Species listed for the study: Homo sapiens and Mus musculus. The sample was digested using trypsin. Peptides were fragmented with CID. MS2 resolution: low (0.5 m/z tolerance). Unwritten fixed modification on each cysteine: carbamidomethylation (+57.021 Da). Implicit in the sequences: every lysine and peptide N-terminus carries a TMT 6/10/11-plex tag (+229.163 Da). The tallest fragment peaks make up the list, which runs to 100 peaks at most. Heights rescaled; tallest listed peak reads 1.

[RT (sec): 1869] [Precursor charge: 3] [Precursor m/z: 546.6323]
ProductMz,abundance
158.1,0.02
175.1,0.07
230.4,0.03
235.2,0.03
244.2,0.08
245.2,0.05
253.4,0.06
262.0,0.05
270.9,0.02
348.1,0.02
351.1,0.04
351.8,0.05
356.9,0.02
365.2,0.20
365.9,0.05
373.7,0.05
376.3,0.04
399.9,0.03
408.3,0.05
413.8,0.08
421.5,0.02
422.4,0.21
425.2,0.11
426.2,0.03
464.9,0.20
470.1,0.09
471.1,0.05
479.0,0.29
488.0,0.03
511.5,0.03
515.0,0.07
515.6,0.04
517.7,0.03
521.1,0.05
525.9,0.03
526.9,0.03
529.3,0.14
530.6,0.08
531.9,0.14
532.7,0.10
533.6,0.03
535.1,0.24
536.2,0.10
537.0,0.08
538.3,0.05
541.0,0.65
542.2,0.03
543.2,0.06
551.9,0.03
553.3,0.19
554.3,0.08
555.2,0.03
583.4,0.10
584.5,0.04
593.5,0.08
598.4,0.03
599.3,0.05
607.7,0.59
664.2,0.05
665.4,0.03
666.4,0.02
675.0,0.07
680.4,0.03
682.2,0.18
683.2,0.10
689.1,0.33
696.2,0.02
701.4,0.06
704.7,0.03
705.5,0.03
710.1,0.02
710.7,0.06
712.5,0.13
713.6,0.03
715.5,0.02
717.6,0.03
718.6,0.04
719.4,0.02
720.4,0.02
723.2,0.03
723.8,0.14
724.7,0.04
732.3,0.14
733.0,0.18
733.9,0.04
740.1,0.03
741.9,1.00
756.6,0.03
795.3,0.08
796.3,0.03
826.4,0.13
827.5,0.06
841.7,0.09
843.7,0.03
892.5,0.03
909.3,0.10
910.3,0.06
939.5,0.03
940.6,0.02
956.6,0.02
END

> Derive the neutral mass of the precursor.
(m/z − 1.00728) × 3 = 1636.875 Da.

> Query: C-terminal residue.
R (arginine).

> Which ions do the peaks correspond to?
- 175.1: y1
- 244.2: b2++ or y2-H2O
- 365.2: b4++
- 422.4: b5++
- 425.2: y3
- 426.2: y3 13C
- 479.0: b6++
- 541.0: p-H2O+++
- 553.3: y4
- 554.3: y4 13C
- 583.4: b3-NH3
- 584.5: b3-NH3 13C
- 607.7: b8++
- 682.2: y5
- 683.2: y5 13C
- 689.1: b9++
- 712.5: b4-NH3
- 713.6: b4-NH3 13C
- 723.8: b10-NH3++ or b10-H2O++
- 732.3: b10++
- 795.3: y6
- 796.3: y6 13C
- 909.3: y7
- 910.3: y7 13C
- 956.6: b6

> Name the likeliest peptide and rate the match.
TRLENLEQYSR
Confidence: confident

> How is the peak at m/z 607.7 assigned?
mz=607.7; ion=b8++; description=the first 8 residues (TRLENLEQ), charge 2+